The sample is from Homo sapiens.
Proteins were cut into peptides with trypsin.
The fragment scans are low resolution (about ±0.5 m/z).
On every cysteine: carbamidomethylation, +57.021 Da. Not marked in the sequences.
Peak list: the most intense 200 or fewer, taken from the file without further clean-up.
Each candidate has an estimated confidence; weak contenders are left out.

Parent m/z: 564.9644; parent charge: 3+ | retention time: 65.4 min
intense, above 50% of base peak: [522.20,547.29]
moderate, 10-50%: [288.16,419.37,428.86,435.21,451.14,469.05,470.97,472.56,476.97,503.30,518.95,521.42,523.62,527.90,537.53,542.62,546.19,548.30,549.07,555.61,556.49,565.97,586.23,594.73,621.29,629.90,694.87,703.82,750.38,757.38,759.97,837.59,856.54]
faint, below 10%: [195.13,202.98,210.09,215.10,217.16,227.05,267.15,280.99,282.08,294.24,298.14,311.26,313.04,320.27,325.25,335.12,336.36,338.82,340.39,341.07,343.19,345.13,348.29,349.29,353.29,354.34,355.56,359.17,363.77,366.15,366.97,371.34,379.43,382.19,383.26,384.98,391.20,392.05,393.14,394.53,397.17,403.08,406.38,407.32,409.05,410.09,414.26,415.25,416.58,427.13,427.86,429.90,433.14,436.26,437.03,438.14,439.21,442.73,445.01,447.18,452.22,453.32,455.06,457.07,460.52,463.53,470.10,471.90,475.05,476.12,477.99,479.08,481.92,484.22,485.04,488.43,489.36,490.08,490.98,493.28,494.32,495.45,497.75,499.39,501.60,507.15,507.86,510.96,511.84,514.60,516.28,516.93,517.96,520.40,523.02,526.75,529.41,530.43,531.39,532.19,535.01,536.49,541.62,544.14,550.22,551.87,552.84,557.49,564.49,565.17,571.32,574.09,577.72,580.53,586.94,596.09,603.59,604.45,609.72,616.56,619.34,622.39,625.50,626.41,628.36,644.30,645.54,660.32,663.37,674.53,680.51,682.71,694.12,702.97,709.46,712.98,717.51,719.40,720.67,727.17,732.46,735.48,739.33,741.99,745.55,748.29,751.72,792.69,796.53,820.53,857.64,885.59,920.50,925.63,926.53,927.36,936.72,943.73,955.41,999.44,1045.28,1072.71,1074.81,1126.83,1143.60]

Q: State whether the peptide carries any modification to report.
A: Yes, specifically oxidation on M12.

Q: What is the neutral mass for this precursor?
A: The value is 1691.871 Da, the product of (m/z − 1.00728) and 3.

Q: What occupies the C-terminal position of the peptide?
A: Arginine [R].

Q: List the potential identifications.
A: RQMDIIVSEVSM(+15.99)IR
Match probability: 99%

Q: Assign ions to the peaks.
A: y4 522.20, y5 621.29, b9-H2O++ 527.90, b7++ 428.86, y3 435.21, b13++ or y13-H2O++ 759.97, y2 288.16, b7 856.54, b6 757.38, b11++ 629.90, y6 750.38, y8++ 469.05, b8++ 472.56, y7++ 419.37, b10++ 586.23, b12++ 703.82, b5 644.30, y5 M+1 622.39, y4 M+1 523.02, y3 M+1 436.26, b7 M+1 857.64

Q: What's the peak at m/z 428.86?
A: The peak at m/z 428.86 comes from b7++, that is, the first 7 residues (RQMDIIV), charge 2+.